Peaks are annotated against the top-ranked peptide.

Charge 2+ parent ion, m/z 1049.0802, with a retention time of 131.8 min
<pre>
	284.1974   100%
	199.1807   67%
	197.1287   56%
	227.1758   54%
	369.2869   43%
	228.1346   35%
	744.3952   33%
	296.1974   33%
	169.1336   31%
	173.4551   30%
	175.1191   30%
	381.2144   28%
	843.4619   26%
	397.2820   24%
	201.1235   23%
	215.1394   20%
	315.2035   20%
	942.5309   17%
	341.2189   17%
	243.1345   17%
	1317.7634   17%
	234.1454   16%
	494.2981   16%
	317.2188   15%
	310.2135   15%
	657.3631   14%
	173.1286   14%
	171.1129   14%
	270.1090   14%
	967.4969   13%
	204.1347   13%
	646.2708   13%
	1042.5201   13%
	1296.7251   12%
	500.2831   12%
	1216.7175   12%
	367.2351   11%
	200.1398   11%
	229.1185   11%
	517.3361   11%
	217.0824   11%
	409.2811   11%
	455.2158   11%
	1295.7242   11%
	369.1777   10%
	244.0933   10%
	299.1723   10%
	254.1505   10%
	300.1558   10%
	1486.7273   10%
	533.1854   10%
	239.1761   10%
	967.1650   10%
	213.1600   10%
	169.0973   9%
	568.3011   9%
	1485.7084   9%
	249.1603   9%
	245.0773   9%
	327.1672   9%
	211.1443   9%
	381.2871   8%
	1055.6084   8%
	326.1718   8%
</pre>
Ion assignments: y2 at 234.1454, y3 at 381.2144, y4 at 494.2981, y5 at 657.3631, y6 at 744.3952, y7 at 843.4619, y8 at 942.5309, y9 at 1055.6084, b2 at 227.1758, b3 at 284.1974, b4 at 397.2820, a2 at 199.1807, a4 at 369.2869
Ranked matches:
1. LIGIITDNSDIVVSYIFSK (near certain, 99%)
Modifications: none; Molecular formula: C97H157N21O30; Calculated monoisotopic mass: 2096.1405 Da; Precursor error: +2.5 ppm; Bonds covered: 11 of 18; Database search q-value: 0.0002; Protein: Probable septum site-determining protein MinC (minC, Q8RGV2); Species: Fusobacterium nucleatum; Precursor neutral mass: 2096.146 Da

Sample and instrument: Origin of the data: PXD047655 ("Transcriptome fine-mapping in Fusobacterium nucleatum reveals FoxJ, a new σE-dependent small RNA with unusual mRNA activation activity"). The sample comes from Fusobacterium nucleatum subsp. nucleatum ATCC 23726. Gel band excision with in-gel trypsin digestion, or reduction/alkylation, acetone precipitation, Lys-C/trypsin digestion of total protein; nanoLC-MS/MS on Orbitrap Fusion ETD with EASY-nLC 1000; MaxQuant label-free quantification. Digest: trypsin. Instrument used: Orbitrap Fusion. Fragmentation used: HCD.